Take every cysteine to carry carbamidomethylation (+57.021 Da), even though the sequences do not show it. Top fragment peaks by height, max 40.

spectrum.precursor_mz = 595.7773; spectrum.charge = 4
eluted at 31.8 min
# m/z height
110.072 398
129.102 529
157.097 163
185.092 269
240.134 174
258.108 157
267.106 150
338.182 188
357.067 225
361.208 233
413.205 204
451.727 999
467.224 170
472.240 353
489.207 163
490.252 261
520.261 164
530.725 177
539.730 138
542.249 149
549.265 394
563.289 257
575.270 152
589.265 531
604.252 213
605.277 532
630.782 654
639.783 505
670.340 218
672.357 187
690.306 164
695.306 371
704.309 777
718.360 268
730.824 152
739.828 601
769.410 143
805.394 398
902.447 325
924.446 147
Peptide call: VTHETSAHEGQTEAPSIDEKVD
Probability: 99%
Lower-ranked matches: none in contention
Mods: none
Chemical formula: C98H154N28O41
Theoretical neutral mass: 2379.0826 Da
Protein: Ubiquitin carboxyl-terminal hydrolase isozyme L3 (UCHL3, P15374)
Location: 146-167
Organism: Homo sapiens
Measured neutral mass: 2379.080 Da
Assigned peaks:
y3	361.208
y4	490.252
y5	605.277
y6	718.360
y7	805.394
y8	902.447
y8 2+	451.727
b3	338.182
b4	467.224
b11 2+	589.265
b12 2+	639.783
b13 2+	704.309
b14 2+	739.828
y4-H2O	472.240
b12-H2O 2+	630.782
b13-H2O 2+	695.306
b14-H2O 2+	730.824
int. PS-CO	157.097
int. PS	185.092
int. HE	267.106
int. PSID	413.205
int. PSIDE	542.249
int. PSIDEK	670.340
H immonium	110.072

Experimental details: Sample species: Homo sapiens. Tandem mass spectra were obtained by HCD.